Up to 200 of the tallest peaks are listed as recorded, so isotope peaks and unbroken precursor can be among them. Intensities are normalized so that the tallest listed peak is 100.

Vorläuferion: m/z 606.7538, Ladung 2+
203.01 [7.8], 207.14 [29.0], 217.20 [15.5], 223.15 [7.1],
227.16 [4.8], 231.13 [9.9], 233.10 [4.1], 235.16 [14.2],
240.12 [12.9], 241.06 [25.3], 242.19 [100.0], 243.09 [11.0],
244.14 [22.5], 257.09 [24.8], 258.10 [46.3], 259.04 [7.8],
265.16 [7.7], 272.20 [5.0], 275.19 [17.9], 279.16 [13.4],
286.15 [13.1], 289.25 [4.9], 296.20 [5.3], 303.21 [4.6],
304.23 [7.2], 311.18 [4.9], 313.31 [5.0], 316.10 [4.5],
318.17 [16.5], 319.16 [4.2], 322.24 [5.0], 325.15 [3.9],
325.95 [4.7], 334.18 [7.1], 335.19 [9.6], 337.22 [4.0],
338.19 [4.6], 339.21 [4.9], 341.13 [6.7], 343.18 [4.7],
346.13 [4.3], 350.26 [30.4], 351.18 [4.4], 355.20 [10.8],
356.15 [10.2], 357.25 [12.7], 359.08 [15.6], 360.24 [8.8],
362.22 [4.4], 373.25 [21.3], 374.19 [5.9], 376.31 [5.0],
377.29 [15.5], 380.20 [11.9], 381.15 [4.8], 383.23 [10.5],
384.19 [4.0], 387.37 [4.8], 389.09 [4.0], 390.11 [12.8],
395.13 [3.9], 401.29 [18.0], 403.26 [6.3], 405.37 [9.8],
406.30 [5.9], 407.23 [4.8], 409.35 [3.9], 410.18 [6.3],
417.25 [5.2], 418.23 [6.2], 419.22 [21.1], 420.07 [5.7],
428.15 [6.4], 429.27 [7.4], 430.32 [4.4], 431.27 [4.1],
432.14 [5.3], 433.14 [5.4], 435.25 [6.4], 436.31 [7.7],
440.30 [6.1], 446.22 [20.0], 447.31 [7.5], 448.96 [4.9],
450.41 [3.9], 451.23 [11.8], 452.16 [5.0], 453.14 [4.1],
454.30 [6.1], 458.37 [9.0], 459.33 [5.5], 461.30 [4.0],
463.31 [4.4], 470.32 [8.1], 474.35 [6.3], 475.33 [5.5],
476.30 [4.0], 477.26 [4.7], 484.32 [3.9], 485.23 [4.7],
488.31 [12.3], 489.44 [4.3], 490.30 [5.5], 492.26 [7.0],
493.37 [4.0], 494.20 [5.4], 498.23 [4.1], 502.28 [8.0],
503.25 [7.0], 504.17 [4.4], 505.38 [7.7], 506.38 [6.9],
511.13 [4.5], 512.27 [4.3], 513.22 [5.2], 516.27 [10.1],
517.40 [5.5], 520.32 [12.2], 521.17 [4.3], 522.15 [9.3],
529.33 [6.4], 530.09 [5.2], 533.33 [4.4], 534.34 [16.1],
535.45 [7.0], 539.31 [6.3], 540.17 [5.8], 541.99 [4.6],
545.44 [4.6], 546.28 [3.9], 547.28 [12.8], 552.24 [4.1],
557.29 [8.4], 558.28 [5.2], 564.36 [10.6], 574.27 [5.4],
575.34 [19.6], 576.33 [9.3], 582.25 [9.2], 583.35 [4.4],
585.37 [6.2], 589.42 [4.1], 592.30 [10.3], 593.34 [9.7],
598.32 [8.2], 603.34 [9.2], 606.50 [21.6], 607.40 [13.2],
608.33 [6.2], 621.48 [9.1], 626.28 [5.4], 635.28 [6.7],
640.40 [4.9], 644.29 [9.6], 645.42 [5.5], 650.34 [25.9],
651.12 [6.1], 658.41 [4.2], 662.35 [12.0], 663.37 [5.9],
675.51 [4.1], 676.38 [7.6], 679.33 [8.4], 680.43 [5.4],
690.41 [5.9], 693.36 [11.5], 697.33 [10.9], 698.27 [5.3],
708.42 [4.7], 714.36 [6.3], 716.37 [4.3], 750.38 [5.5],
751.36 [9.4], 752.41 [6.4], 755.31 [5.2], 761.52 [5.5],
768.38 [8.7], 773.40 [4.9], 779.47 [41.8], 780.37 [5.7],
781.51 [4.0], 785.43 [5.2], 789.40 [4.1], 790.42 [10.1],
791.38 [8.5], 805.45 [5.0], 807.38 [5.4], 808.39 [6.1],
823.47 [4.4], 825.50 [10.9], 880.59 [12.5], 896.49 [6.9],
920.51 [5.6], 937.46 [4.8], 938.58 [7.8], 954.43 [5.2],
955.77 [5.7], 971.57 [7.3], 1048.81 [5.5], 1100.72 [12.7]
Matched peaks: 275.19 -> y2, 390.11 -> y3, 592.30 -> y5, 693.36 -> y6, 242.19 -> b3, 405.37 -> b4, 520.32 -> b5, 621.48 -> b6, 708.42 -> b7, 257.09 -> y2-H2O, 258.10 -> y2-NH3, 603.34 -> b6-H2O, 377.29 -> a4, 521.17 -> b5 isotope
Hits:
1. GLAYDTSDDQQ 0.99
Mods: none; Formula: C49H73N13O23; Calculated monoisotopic mass: 1211.4942 Da; Precursor mass error: -1.0 ppm; Cleavages seen: 7 of 10; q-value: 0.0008; Termini: one end was not made by the enzyme

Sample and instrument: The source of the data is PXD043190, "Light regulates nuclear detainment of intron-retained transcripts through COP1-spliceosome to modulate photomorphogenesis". organism=Arabidopsis thaliana. The sample: genotype: DCS4 overexpression (Flag tag); treatment: immunoprecipitation bait DCS4 (Flag tag). The proteins had been digested by trypsin. Instrument: Orbitrap Fusion (fragmentation by HCD). Fragment masses are of low resolution, good to about 0.5 m/z.